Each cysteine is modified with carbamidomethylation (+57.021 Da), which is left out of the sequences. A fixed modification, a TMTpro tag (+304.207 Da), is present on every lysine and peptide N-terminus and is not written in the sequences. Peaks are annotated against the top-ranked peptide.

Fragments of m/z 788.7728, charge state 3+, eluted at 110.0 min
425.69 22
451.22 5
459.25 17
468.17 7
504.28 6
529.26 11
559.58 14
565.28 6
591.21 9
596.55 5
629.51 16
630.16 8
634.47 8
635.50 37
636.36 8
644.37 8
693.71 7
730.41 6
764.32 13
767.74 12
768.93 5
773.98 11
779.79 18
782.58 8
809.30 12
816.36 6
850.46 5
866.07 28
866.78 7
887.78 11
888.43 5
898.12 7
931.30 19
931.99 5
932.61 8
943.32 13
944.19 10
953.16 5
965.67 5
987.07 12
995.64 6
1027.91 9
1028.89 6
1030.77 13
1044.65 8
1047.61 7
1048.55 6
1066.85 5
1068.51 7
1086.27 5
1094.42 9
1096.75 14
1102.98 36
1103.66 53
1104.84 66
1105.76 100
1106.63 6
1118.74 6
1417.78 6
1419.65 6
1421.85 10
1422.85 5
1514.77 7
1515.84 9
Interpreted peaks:
y1	451.22
y2	565.28
y4	850.46
y4^2	425.69
y5	965.67
y7^2	596.55
y13^2	887.78
y14^2	931.30
b2	504.28
b3	591.21
b6	816.36
b8	1044.65
b12	1514.77
Possible identities:
- AQSPGAVEEILDRENK	probable, 90%
Calculated monoisotopic mass: 2363.2942 Da; Share of listed intensity explained: 14%; Cleavages seen: 9 of 15; Measured neutral mass: 2363.297 Da; Residues whose order the peaks leave open: A1-Q2, P4-A6, V7-E8, R13-E14

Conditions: The sample originates from Homo sapiens. Sample conditions: strain: HEK293A; material: cells; extract: streptavidin pulldown of biotinylated proteins; multiplexed conditions: Galphaq(Q209L)-TurboID, Galphaq(wild type)-TurboID, TurboID-CaaX control. Proteins were digested with trypsin. Fragmentation was carried out by CID, with Orbitrap Fusion as the instrument. Fragment tolerance: 0.5 m/z.